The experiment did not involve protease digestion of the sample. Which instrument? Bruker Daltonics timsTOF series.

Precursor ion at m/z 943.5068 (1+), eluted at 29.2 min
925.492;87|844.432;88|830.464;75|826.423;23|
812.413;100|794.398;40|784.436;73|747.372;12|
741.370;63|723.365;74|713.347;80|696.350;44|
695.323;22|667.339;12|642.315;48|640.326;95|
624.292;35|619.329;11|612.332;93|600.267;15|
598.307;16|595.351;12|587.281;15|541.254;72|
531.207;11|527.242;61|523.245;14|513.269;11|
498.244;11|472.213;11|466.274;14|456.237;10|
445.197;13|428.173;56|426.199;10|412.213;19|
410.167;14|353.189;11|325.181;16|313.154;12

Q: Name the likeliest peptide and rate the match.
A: VPQSDLTAL (almost certain)

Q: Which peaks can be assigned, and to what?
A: 325.181 b3, 412.213 b4, 428.173 int PQSD, 527.242 b5, 541.254 int PQSDL, 612.332 a6, 619.329 y6, 640.326 b6, 723.365 b7-H2O, 741.370 b7, 747.372 y7, 794.398 b8-H2O, 812.413 b8, 826.423 y8-H2O, 844.432 y8, 925.492 prec-H2O